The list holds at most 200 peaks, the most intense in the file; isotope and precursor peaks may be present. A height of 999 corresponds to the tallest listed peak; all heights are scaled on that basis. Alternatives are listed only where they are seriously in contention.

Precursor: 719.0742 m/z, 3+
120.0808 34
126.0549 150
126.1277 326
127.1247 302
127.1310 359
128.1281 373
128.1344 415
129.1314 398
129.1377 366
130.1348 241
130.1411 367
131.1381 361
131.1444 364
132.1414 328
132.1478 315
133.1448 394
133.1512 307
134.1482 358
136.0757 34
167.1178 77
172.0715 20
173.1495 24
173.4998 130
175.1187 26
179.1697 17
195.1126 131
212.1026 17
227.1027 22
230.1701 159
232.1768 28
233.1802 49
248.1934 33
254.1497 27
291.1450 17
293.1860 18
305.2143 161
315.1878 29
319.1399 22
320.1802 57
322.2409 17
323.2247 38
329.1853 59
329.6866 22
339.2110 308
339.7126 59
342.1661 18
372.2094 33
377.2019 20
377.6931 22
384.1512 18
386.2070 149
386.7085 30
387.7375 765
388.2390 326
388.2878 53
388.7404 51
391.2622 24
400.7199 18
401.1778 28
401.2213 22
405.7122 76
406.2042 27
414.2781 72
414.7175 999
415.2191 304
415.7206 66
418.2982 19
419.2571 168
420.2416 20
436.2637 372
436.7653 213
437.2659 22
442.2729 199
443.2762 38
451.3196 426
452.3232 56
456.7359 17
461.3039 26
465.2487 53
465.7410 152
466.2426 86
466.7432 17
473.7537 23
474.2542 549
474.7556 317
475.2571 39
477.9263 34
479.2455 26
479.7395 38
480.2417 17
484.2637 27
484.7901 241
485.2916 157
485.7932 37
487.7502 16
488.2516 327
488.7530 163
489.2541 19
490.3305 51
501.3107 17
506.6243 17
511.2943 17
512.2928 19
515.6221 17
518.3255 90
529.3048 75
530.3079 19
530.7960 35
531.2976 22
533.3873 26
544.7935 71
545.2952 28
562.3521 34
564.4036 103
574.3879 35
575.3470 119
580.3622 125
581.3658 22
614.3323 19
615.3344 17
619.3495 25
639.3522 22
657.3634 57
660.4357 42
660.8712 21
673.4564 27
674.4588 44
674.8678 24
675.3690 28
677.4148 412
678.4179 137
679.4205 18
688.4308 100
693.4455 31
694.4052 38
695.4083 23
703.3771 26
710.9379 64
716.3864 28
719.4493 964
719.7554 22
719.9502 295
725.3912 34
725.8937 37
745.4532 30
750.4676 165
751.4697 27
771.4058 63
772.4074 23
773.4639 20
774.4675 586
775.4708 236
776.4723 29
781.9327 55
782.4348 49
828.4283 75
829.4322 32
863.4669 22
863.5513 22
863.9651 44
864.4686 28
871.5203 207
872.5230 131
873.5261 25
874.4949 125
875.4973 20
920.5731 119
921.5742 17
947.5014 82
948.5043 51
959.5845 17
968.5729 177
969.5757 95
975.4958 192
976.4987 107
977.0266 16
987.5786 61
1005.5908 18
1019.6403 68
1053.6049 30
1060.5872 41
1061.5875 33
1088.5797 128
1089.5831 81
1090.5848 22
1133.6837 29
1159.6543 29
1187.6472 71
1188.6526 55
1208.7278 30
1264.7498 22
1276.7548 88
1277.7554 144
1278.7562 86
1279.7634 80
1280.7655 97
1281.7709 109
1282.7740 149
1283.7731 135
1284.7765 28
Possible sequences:
* [TMTpro]-HSQNGFIVPPPPEK[TMTpro] (confidence 99%)
Molecular formula: C87[13C]14H157N21[15N]4O26 | Theoretical neutral mass: 2154.2083 Da | Error: -3.5 ppm | Explained intensity: 69% | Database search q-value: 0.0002 | Source protein: Sorting nexin-1 (Snx1, Q99N27) | Protein positions: 201-214 | Protein's organism: Rattus norvegicus | Neutral mass: 2154.201 Da
Peak identities:
- b5++, 414.72
- y4++, 387.74
- y4, 774.47
- y1, 451.32
- tag reporter, 128.13
- y3, 677.41
- tag reporter, 129.13
- tag reporter, 133.14
- tag reporter, 128.13
- y5++, 436.26
- tag reporter, 130.14
- tag reporter, 129.14
- tag reporter, 131.14
- tag reporter, 131.14
- tag reporter, 127.13
- tag reporter, 134.15
- tag reporter, 132.14
- b6++, 488.25
- y4++ M+1, 388.24
- tag reporter, 126.13
- tag reporter, 132.15
- y3++, 339.21
- tag reporter, 133.15
- b5++ M+1, 415.22
- tag reporter, 127.12
- y6++, 484.79
- tag reporter, 130.13
- y4 M+1, 775.47
- y5++ M+1, 436.77
- y5, 871.52
- b1, 442.27
- b6, 975.50
- y6, 968.57
- b6++ M+1, 488.75
- tag ion, 305.21
- y6++ M+1, 485.29
- b4++, 386.21
- y3 M+1, 678.42
- int. PP, 195.11
- y5 M+1, 872.52
- b7, 1088.58
- y2, 580.36
- b6 M+1, 976.50
- y6 M+1, 969.58
- a6, 947.50
- b7 M+1, 1089.58
- int. PP-CO, 167.12
- b5-H2O++, 405.71
- b2, 529.30
- b5, 828.43
- a1, 414.28
- b7++, 544.79
- b8, 1187.65
- b5++ M+2, 415.72
- b4, 771.41
- b3++, 329.19
- y3++ M+1, 339.71
- b3-H2O++, 320.18
- b3, 657.36
- y1 M+1, 452.32
- b8 M+1, 1188.65
- y4++ M+2, 388.74
- a6 M+1, 948.50
- a7, 1060.59
- b1 M+1, 443.28
- b6-NH3++, 479.74
- y6++ M+2, 485.79
- imm F, 120.08
- y2-H2O, 562.35
- a7 M+1, 1061.59
- b5 M+1, 829.43
- b4++ M+1, 386.71
- y4 M+2, 776.47
- a8, 1159.65
- b7++ M+1, 545.30
- b5-NH3++, 406.20
- b6-H2O++, 479.25
- y5 M+2, 873.53
- b4 M+1, 772.41
- b3++ M+1, 329.69
- b7 M+2, 1090.58
- b3-H2O, 639.35
- int. NGF, 319.14
- b4-NH3++, 377.69
- int. PE, 227.10
- y5++ M+2, 437.27
- y2 M+1, 581.37
- int. NG, 172.07
- b4-H2O++, 377.20
- b6++ M+2, 489.25
- b2 M+1, 530.31
- y3 M+2, 679.42
- b2-H2O, 511.29
- b6-NH3++ M+1, 480.24
- a2, 501.31

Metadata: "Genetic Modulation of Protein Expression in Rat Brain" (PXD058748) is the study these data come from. Material from Rattus norvegicus was analysed. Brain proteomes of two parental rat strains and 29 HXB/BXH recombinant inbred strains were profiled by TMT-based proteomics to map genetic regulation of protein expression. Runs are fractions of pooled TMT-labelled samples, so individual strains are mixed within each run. The sample: material: whole brain. Proteins were proteolysed with trypsin. Tandem mass spectra were obtained on Orbitrap Fusion by means of HCD fragmentation.